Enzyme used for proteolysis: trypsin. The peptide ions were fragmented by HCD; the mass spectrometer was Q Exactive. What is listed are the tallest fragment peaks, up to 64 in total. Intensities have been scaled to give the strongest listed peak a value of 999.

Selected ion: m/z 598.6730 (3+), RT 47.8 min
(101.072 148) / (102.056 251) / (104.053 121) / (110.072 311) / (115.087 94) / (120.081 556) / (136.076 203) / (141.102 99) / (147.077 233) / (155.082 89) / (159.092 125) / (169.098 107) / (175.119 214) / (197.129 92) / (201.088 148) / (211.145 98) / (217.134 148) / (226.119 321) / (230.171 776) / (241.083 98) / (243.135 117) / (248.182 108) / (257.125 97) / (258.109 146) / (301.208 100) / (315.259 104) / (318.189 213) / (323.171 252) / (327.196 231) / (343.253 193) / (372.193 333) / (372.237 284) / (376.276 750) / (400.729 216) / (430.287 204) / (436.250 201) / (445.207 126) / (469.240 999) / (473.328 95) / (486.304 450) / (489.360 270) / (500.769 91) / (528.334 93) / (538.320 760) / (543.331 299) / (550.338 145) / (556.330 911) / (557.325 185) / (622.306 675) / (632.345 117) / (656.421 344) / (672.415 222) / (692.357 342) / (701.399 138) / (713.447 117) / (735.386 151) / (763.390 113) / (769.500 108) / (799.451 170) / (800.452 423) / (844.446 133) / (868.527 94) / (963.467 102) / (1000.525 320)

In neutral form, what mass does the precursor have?
Using (m/z − 1.00728) × 3, the mass is 1792.997 Da.

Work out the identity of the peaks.
147.077 (y1 +Q), 469.240 (y4 +PPQ), 301.208 (b1 +(tmt)-A), 556.330 (b4 +APS), 800.452 (b6 +PF), 1000.525 (b8 +AE), 257.125 (y2-18), 258.109 (y2-17), 538.320 (b4-18), 528.334 (a4), 323.171 (PPQ internal), 445.207 (PFAE internal), 101.072 (imm. Q), 102.056 (imm. E), 120.081 (imm. F), 230.171 (intact tag)

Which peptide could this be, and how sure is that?
(tmt)-AAPSPFAELVLPPQQ, probability 0.99

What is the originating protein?
Thymidine phosphorylase (TYMP, P19971), residues 468 to 482.

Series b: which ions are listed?
b1, b4, b6 and b8.

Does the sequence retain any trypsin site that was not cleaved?
No.